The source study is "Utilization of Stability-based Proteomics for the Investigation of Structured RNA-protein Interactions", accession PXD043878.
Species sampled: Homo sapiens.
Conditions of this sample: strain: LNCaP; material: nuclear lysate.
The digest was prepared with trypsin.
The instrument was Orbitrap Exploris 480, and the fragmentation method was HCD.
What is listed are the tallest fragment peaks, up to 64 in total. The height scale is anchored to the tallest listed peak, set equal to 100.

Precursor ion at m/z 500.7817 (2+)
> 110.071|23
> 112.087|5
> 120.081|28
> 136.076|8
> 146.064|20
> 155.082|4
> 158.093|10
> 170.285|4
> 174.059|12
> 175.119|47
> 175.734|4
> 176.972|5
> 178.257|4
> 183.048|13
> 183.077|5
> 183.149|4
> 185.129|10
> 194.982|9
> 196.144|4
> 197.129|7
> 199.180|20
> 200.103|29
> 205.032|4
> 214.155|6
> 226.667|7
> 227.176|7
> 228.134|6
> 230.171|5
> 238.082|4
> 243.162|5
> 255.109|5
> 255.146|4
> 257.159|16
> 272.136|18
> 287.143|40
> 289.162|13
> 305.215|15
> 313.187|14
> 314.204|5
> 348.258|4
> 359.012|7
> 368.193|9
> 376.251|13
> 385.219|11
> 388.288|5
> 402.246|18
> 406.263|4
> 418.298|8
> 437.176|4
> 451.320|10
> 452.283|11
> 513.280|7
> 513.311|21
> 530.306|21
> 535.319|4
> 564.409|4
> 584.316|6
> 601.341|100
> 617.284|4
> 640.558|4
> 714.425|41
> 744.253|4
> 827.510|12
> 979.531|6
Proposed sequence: [Acetyl]-MLLAQINR (prob. 0.99)
Elemental formula: C43H77N13O12S | Monoisotopic mass: 999.5535 Da | Mass error: -4.7 ppm | Bond coverage: 7 of 7 | From protein: Zinc finger protein 143 (ZNF143, P52747) | Position in protein: 1-8 | Precursor neutral mass: 999.549 Da
Annotation:
| m/z | ion |
|---|---|
| 112.087 | imm R-NH3 |
| 146.064 | a1 |
| 158.093 | y1-NH3 |
| 174.059 | b1 |
| 175.119 | y1 |
| 185.129 | int LA |
| 199.180 | int LL-CO |
| 200.103 | int AQ |
| 227.176 | int LL |
| 228.134 | int IN |
| 272.136 | y2-NH3 |
| 287.143 | b2 |
| 289.162 | y2 |
| 313.187 | int LAQ |
| 385.219 | y3-NH3 |
| 402.246 | y3 |
| 513.280 | y4-NH3 |
| 530.306 | y4 |
| 584.316 | y5-NH3 |
| 601.341 | y5 |
| 714.425 | y6 |
| 827.510 | y7 |